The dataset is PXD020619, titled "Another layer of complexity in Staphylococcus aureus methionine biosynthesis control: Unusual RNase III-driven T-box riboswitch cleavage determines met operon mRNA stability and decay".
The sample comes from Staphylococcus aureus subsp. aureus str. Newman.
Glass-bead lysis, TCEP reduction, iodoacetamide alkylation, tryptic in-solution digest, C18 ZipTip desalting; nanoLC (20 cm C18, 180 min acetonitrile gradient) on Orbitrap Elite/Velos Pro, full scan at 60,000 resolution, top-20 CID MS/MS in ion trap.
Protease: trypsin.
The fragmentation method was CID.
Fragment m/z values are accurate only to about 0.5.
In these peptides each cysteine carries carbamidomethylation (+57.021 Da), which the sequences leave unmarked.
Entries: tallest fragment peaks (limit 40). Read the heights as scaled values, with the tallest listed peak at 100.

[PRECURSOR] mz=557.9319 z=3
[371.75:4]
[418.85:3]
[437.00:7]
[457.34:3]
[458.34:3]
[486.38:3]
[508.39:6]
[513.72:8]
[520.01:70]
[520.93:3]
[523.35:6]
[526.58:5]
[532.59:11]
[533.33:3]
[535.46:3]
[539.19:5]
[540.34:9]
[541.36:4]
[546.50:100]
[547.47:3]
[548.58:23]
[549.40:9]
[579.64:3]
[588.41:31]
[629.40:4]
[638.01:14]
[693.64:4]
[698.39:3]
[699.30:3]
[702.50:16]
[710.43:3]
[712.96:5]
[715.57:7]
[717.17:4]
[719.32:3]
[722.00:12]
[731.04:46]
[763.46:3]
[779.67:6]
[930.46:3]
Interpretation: NPGEVCPAKWEEGAK
Estimated confidence: almost certain
Close rivals: -
Modifications: only the fixed ones | Formula: C72H110N20O24S | Precursor mass error: +1.0 ppm | Explained intensity: 44% | Bond coverage: 9 of 14 | Protein match: Alkyl hydroperoxide reductase C (ahpC, P0A0B5) | Location: 163-177 | Observed mass: 1670.774 Da | Order not shown by the fragments: P7-K9, E11-A14
Peak annotations: y14 3+ (520.01), y13 2+ (731.04), y10 2+ (588.41), y12 2+ (702.50), y11 2+ (638.01), y13-H2O 2+ (722.00), y9 2+ (508.39), y6 (719.32), b14 2+ (763.46), y5 (533.33)